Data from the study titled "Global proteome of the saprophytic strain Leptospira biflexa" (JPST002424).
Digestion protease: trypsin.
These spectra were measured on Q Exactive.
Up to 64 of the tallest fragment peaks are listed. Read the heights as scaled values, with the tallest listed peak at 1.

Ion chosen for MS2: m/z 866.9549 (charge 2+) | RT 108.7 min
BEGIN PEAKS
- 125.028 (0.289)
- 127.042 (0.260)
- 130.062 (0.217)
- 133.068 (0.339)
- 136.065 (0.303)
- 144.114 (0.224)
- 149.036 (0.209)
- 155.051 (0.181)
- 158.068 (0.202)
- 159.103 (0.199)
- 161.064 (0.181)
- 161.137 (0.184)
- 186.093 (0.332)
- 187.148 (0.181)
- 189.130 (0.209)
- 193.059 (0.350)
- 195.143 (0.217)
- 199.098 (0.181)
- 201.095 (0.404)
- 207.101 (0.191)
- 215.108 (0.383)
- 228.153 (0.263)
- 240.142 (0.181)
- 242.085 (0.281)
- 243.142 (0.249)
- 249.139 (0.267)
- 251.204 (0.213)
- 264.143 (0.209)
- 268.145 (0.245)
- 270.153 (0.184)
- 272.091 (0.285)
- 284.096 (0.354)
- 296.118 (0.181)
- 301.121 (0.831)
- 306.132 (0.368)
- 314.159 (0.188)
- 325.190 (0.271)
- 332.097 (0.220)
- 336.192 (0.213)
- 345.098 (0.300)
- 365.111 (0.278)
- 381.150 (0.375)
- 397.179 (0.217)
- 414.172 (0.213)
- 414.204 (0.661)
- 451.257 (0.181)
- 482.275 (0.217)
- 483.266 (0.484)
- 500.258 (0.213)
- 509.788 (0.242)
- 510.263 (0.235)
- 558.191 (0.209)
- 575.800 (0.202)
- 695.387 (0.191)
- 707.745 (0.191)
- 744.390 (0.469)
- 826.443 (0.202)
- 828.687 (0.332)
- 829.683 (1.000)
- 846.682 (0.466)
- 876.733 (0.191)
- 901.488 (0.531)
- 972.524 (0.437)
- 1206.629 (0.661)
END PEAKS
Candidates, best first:
  NADLLSFAGVEQEIAR | strong, 90%
Mods: none; Theoretical neutral mass: 1731.8792 Da; Error: +9.3 ppm; Backbone bonds with an ion: 6 of 15; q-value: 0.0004; Observed mass: 1731.895 Da
Matched peaks: 901.488 [y8]; 972.524 [y9]; 1206.629 [y11]; 186.093 [b2]; 301.121 [b3]; 414.204 [b4]; 228.153 [y2-H2O]; 826.443 [y7-H2O]; 284.096 [b3-NH3]; 397.179 [b4-NH3]; 510.263 [b5-NH3]